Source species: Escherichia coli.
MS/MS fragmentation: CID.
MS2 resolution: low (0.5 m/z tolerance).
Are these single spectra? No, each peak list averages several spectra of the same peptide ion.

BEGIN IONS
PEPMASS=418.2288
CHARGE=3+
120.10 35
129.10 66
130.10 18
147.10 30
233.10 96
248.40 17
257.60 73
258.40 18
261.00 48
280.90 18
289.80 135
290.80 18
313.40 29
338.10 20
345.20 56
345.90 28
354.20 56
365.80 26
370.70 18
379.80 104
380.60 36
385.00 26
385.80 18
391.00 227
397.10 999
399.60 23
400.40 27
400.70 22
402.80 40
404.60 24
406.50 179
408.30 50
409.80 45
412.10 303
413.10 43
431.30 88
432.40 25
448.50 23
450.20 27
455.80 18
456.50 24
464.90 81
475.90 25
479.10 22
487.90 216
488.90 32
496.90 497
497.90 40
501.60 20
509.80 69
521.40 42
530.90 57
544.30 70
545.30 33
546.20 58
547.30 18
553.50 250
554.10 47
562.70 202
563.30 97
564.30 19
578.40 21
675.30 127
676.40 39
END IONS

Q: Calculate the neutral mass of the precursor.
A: Mass (neutral) 1251.665 Da, computed as (m/z − 1.00728) × 3.

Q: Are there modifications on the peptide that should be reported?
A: Yes, the peptide has oxidation on M6.

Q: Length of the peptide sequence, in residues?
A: It has 10 residues.

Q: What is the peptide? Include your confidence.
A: {"FLREEM(+15.99)GVKK": "98%"}

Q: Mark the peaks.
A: 147.10 y1, 431.30 y4, 578.40 y5, 289.80 y5²⁺, 354.20 y6²⁺, 496.90 y8²⁺, 553.50 y9²⁺, 261.00 b2, 546.20 b4, 675.30 b5, 487.90 y8-H2O²⁺, 233.10 a2, 432.40 y4 iso1, 547.30 b4 iso1, 676.40 b5 iso1

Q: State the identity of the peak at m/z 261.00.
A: The ion at m/z 261.00 is b2, corresponding to the first 2 residues (FL), charge 1+.

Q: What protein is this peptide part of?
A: Isocitrate dehydrogenase [NADP] (icd, P08200), residues 178 to 187.